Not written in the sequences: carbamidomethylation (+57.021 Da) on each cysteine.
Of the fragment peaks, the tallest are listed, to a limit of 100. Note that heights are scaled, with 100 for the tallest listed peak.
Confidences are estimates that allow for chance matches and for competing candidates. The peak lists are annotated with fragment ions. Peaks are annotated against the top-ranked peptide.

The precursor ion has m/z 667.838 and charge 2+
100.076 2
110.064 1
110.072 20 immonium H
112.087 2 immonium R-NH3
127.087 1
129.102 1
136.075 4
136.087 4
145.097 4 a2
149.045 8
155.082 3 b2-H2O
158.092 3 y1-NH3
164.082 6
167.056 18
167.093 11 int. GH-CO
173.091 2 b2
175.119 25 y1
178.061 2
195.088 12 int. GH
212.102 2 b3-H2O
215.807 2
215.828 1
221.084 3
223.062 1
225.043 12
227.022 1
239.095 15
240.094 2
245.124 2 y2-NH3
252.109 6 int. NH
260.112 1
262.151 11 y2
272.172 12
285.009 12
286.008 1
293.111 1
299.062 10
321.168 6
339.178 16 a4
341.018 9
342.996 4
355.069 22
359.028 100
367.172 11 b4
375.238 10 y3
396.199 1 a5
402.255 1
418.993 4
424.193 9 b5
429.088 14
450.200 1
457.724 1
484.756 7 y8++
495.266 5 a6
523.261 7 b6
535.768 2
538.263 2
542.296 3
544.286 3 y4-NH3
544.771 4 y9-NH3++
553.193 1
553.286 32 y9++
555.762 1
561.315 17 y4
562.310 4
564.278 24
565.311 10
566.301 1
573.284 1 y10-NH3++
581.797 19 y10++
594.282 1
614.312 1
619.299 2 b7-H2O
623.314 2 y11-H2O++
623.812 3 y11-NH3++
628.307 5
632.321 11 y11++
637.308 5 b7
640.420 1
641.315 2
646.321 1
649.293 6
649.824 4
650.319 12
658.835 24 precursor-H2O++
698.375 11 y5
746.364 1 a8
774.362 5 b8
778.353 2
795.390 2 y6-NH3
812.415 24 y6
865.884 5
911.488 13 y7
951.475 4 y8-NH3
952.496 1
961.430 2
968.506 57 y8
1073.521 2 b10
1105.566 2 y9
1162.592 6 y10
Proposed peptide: ATGHGVNHWLSR
Confidence: 99%
Alternatives: -
PTMs: none | Chemical formula: C58H87N21O16 | Theoretical neutral mass: 1333.6640 Da | Matched intensity: 53% | Bonds covered: 11 of 11

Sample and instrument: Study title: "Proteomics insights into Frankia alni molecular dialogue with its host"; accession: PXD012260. The sample comes from Frankia alni ACN14a. Experimental condition: strain: ACN14a. Enzyme used for proteolysis: trypsin. Instrument for these spectra: Q Exactive.